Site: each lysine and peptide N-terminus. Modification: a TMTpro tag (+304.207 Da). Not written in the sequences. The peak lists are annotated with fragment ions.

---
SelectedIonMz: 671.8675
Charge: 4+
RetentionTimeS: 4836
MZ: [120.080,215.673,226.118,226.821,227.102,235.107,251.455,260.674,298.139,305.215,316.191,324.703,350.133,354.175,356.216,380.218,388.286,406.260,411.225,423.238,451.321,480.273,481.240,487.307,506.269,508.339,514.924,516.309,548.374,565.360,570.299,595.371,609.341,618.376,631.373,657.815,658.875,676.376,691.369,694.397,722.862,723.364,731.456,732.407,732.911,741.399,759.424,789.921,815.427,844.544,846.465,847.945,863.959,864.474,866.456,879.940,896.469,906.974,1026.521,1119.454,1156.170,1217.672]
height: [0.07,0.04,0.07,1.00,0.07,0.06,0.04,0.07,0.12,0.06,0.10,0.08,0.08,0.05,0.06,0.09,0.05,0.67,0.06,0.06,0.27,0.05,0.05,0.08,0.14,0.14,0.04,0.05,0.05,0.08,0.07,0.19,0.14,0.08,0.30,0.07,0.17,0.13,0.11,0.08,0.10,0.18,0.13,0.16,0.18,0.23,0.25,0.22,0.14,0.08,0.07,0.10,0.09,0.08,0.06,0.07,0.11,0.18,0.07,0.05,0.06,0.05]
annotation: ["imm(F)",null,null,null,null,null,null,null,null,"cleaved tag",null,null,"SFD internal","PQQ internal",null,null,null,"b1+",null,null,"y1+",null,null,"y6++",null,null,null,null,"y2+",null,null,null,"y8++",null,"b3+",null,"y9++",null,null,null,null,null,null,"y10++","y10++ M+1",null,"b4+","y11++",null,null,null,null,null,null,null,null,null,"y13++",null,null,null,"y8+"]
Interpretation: TPQQLSFDFVEDATPRPK
Confidence: 0.99
Calculated mass: 2683.4467 Da
Precursor mass error: -2.1 ppm
Share of listed intensity explained: 38%
Bonds covered: 11 of 17
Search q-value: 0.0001
Protein match: Uncharacterized protein (Bd0027, Q6MRP8)
Position in protein: 59-76
Species: Bdellovibrio bacteriovorus

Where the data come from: The sample derives from Bdellovibrio bacteriovorus HD100. Recorded for this sample: strain: HD100 and K-12 MG1655; material: cell pellet; genotype: wild type; medium: Ca/HEPES buffer. Cleavage enzyme: trypsin. Note that the instrument was Orbitrap Fusion Lumos.